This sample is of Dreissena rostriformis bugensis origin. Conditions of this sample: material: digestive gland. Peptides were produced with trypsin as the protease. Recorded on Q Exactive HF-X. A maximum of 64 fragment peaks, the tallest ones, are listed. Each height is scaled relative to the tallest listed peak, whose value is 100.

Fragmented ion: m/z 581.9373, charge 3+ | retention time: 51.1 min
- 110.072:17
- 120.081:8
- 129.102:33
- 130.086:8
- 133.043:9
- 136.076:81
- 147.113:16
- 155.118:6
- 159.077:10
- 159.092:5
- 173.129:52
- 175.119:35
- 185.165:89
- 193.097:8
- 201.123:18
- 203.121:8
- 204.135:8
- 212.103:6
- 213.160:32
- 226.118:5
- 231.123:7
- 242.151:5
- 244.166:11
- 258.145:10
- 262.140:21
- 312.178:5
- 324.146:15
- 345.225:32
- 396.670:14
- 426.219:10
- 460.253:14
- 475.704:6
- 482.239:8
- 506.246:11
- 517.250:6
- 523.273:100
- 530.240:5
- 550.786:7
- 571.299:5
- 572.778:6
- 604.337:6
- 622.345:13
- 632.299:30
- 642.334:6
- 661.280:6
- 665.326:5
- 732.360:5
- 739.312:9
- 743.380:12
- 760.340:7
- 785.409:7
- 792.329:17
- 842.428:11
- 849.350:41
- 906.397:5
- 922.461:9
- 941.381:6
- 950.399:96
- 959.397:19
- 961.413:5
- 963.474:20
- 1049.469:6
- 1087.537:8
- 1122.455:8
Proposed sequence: WHQTADYGYVPNHR (99%)
PTMs: none; Calculated mass: 1742.7914 Da; Share of listed intensity explained: 34%; Bond coverage: 9 of 13; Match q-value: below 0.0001; Observed mass: 1742.790 Da; Order taken from the database: W1-H2, Q3-D6
Annotation:
ion	m/z
imm H	110.072
imm Y	136.076
imm W	159.092
y1	175.119
y4²⁺	262.140
y2	312.178
b2	324.146
y3	426.219
y4-NH3	506.246
y4	523.273
y5	622.345
b6	739.312
y6	785.409
y7	842.428
b8-H2O	941.381
b8	959.397
b9	1122.455
Likely also present: LVTGC(+57.02)GDDGIR (2+, m/z 581.78): b2 213.160, y3 345.225, y4 460.253, y6 632.299, y7 792.329, y8 849.350, y9 950.399, y10 1049.469